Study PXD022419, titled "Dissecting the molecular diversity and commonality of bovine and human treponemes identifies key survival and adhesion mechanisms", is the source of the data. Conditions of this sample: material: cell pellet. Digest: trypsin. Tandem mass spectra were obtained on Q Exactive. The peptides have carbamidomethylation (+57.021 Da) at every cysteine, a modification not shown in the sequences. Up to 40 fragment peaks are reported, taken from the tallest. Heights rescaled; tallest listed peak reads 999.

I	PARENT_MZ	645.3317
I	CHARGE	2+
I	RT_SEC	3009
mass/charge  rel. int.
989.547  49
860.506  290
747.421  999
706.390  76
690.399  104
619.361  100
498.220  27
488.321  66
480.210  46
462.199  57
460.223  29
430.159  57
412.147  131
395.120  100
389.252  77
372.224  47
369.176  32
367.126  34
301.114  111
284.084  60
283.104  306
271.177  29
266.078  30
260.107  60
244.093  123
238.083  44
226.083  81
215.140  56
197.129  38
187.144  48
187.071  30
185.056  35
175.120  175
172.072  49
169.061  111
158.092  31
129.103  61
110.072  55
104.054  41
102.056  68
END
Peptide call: EGNEIGAMVTLR
How sure: almost certain
Not ruled out: none close
Modifications: none
Formula: C53H92N16O19S
Error: +3.3 ppm
Matched intensity: 83%
Backbone bonds with an ion: 9 of 11
Source protein: Large ribosomal subunit protein uL5 (rplE, A0A0B7GX58)
Protein positions: 85-96
Observed mass: 1288.649 Da
Fragment matches: y7 747.421 | b3-H2O 283.104 | y8 860.506 | y1 175.120 | b4-H2O 412.147 | int. NE 244.093 | b3 301.114 | b2-H2O 169.061 | y6 690.399 | y5 619.361 | int. NE-H2O 226.083 | y3 389.252 | a1 102.056 | y4 488.321 | int. GAM 260.107 | b4 430.159 | int. TL 215.140 | int. GN 172.072 | y9 989.547 | int. TL-CO 187.144 | y3-NH3 372.224 | imm M 104.054 | int. TL-H2O 197.129 | y1-NH3 158.092 | b2 187.071 | y2-NH3 271.177